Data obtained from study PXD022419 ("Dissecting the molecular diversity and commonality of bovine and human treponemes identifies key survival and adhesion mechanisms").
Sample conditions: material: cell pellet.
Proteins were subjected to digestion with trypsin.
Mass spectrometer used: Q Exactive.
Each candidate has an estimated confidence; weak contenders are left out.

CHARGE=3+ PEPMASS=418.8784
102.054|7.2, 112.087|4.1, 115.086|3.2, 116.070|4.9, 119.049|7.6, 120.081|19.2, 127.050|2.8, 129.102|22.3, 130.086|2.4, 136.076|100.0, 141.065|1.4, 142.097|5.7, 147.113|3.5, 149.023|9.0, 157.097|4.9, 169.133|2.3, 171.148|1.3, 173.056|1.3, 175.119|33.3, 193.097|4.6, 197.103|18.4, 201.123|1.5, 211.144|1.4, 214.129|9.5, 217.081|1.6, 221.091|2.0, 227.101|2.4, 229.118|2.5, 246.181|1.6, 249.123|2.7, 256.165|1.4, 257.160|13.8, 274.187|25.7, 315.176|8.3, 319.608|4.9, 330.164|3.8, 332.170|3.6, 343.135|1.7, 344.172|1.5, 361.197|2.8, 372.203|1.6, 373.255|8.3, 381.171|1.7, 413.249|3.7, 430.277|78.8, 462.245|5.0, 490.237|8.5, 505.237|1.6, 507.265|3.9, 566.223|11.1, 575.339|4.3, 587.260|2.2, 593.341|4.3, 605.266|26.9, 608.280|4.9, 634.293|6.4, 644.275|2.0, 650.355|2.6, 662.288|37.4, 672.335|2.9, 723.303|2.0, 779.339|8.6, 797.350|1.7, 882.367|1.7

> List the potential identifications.
GRFEDGYGVVR, very strong

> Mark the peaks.
imm(Y) 136.076 | y(4) 430.277 | b(6) 662.288 | y(1) 175.119 | b(5) 605.266 | y(2) 274.187 | GV-CO internal 129.102 | imm(F) 120.081 | b(2)-NH3 197.103 | y(2)-NH3 257.160 | b(2) 214.129 | b(4) 490.237 | y(3) 373.255 | imm(E) 102.054 | a(6) 634.293 | a(4) 462.245 | GV internal 157.097 | GY-CO internal 193.097 | y(5) 593.341 | imm(R-NH3) 112.087 | y(4)-NH3 413.249 | b(3) 361.197 | y(6) 650.355 | b(5)-H2O 587.260 | GY internal 221.091 | b(6)-H2O 644.275 | b(8) 882.367 | b(3)-NH3 344.172 | GVV internal 256.165 | DG internal 173.056

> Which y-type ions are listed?
y1, y2, y3, y4, y5 and y6.